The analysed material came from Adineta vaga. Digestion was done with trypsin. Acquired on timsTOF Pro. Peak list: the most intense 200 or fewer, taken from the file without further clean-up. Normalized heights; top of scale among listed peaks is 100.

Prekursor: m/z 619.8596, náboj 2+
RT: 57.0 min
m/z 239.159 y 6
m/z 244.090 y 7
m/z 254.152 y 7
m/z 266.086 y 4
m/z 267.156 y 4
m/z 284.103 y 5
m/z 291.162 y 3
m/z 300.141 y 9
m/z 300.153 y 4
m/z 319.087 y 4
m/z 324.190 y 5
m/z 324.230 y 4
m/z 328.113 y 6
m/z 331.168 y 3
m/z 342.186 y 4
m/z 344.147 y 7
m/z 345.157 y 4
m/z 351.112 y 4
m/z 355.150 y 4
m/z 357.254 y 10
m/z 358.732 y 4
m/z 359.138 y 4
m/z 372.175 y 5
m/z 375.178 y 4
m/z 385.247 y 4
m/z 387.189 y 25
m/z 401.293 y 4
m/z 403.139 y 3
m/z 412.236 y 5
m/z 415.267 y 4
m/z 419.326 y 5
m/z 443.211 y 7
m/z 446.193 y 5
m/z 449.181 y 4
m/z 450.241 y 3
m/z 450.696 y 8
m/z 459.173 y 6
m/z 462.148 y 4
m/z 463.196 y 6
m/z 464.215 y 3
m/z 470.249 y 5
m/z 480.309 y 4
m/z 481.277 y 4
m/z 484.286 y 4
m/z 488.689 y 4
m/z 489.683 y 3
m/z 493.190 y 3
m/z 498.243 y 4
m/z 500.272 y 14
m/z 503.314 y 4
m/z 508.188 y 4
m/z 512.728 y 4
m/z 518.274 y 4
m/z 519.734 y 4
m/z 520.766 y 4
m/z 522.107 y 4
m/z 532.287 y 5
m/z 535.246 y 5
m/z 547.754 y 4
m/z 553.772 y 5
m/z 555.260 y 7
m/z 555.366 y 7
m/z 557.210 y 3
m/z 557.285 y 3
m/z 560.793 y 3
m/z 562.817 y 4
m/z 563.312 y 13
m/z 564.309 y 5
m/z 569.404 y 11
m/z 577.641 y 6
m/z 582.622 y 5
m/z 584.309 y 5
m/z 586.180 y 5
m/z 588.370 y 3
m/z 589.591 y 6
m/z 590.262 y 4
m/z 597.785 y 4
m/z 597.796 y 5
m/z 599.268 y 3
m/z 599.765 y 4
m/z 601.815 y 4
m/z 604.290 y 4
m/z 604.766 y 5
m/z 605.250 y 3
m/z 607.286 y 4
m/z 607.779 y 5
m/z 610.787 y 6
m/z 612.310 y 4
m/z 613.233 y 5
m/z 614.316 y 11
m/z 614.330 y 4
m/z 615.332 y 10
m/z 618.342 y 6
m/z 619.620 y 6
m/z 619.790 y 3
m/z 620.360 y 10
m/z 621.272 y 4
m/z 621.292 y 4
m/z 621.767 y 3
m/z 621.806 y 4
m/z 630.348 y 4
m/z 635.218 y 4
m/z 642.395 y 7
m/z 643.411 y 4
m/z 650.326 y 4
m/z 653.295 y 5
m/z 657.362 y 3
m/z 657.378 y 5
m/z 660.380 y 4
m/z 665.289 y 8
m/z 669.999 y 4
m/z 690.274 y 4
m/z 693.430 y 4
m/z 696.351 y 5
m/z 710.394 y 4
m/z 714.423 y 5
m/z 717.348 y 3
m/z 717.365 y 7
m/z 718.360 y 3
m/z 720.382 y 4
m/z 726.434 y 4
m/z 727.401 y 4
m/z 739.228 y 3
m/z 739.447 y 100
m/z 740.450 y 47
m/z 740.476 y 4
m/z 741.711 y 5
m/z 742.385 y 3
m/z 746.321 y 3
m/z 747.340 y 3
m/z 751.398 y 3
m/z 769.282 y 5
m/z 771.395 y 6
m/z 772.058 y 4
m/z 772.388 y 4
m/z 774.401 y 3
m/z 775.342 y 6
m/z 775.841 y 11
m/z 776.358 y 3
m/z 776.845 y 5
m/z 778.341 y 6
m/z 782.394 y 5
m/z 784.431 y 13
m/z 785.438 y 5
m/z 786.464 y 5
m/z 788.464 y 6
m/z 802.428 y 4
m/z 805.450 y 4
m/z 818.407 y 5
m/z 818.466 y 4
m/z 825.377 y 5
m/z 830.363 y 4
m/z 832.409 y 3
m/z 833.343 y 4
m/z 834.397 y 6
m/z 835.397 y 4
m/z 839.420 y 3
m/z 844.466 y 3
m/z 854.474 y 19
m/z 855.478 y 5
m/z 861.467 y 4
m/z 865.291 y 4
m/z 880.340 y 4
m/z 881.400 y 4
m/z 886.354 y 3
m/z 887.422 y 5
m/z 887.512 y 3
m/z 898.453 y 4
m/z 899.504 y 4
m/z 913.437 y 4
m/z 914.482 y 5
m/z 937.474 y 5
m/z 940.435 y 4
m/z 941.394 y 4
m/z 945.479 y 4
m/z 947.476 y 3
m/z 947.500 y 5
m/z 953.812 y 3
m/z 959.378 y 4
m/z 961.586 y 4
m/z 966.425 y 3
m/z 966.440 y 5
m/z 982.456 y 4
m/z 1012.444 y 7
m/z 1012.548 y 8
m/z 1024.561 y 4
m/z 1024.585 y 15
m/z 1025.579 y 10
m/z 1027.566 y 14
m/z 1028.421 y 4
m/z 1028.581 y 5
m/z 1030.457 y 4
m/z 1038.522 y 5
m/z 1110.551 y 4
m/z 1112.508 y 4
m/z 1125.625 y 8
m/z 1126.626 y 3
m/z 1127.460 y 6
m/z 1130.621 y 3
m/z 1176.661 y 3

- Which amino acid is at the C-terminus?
  R, arginine.

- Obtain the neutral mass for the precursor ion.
  1237.705 Da, obtained as 2 × (m/z − 1.00728).

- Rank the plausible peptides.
  1. ITGLDPSGPLLR - confident

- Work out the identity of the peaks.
  254.152 = b3-H2O+ | 324.230 = PLL internal | 385.247 = b4+ | 387.189 = TGLD internal | 401.293 = y3+ | 484.286 = y9++ | 500.272 = b5+ | 555.366 = y5+ | 563.312 = y11++ | 642.395 = y6+ | 739.447 = y7+ | 740.450 = y7+ iso1 | 854.474 = y8+ | 855.478 = y8+ iso1 | 1024.585 = y10+ | 1025.579 = y10+ iso1 | 1125.625 = y11+ | 1126.626 = y11+ iso1
Likely interfering peptide: EVDIGIPDAVGR (2+, m/z 620.83): 344.147 = b3+ | 614.330 = y6+ | 784.431 = y8+ | 839.420 = b8+ | 1012.548 = y10+